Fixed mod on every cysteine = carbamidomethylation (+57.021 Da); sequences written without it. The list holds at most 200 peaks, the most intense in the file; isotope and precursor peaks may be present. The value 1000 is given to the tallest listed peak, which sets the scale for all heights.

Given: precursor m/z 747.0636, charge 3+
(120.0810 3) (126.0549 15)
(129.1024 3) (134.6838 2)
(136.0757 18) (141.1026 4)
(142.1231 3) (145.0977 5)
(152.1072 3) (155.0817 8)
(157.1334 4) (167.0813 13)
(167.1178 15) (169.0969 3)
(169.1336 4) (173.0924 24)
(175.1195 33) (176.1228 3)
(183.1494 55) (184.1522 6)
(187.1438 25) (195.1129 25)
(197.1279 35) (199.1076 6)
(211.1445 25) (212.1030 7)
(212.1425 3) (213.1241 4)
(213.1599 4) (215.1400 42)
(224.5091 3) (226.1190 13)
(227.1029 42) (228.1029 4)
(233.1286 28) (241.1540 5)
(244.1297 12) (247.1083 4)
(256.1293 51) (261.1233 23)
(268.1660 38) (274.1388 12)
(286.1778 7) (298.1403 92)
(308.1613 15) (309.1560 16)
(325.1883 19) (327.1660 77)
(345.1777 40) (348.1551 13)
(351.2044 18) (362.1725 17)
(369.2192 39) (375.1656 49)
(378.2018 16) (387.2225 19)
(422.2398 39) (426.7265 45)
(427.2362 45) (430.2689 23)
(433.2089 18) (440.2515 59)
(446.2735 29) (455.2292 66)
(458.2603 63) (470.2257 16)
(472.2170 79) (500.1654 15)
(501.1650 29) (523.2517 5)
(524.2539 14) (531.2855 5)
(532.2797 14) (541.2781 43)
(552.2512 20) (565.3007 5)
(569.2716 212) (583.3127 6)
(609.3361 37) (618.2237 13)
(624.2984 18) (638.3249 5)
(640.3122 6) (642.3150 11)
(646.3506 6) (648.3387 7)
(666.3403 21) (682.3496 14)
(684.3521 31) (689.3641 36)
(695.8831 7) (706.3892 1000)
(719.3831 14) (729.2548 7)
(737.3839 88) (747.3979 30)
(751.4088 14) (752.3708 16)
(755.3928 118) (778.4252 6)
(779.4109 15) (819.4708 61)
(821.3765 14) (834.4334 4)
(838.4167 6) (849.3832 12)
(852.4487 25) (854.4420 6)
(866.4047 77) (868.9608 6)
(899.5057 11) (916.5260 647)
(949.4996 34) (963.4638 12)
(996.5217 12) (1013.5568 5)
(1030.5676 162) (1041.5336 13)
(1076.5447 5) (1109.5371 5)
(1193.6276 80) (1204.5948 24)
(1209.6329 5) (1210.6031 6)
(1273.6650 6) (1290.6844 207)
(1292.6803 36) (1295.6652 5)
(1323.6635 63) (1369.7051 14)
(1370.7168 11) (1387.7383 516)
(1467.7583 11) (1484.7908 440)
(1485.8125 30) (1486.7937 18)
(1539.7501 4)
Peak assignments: 175.1195 y1 +R, 446.2735 y4 +TAV, 609.3361 y5 +Y, 706.3892 y6 +P, 819.4708 y7 +L, 916.5260 y8 +P, 1030.5676 y9 +N, 1193.6276 y10 +Y, 1290.6844 y11 +P, 1387.7383 y12 +P, 1484.7908 y13 +P, 778.4252 y14^2+ +A, 215.1400 b2 +IT, 286.1778 b3 +A, 387.2225 b4 +T, 458.2603 b5 +A, 684.3521 b7 +PE, 755.3928 b8 +A, 852.4487 b9 +P, 949.4996 b10 +P, 1323.6635 b13 +PYN, 689.3641 y6-17, 899.5057 y8-17, 1273.6650 y11-17, 1467.7583 y13-17, 197.1279 b2-18, 268.1660 b3-18, 369.2192 b4-18, 440.2515 b5-18, 666.3403 b7-18, 737.3839 b8-18, 834.4334 b9-18, 187.1438 a2, 430.2689 a5, 1295.6652 a13, 141.1026 int(AP-28), 145.0977 int(TA-28), 155.0817 int(TA-18), 167.1178 int(PP-28), 169.0969 int(AP), 173.0924 int(TA), 183.1494 int(PL-28), 195.1129 int(PP), 199.1076 int(PE-28), 211.1445 int(PL), 212.1030 int(NP), 226.1190 int(ATA-18), 227.1029 int(PE), 233.1286 int(PY-28), 244.1297 int(ATA), 256.1293 int(TAT-18), 261.1233 int(PY), 274.1388 int(TAT), 298.1403 int(APE), 325.1883 int(NPL), 345.1777 int(TATA), 362.1725 int(PYT), 375.1656 int(PYN), 422.2398 int(NPLP), 433.2089 int(PYTA), 455.2292 int(PPPY), 472.2170 int(PPYN), 532.2797 int(PYTAV), 569.2716 int(PPPYN), 136.0757 immonium Y, 176.1228 y1 13C, 184.1522 int(PL-28) 13C
Call: ITATAPEAPPPYNPLPYTAVR (99%)
Elemental formula: C104H159N25O30 | Calculated monoisotopic mass: 2238.1685 Da | Precursor error: +0.2 ppm | Backbone bonds with an ion: 16 of 20 | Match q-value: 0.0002 | Source protein: Uncharacterized protein LOC113508294 isoform X1 (LOC113508294, A0A7E5X3N7)

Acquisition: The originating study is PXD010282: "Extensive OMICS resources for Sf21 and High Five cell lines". Organisms in this study: Spodoptera frugiperda and Trichoplusia ni. Experimental condition: strain: High Five; material: cells; extract: tryptic peptides, high pH reversed-phase prefractionated; method: MaxQuant Andromeda peak list, HCD FTMS. The proteins were cleaved with trypsin. Fragments with a clear isotope pattern were recalculated as singly charged ions.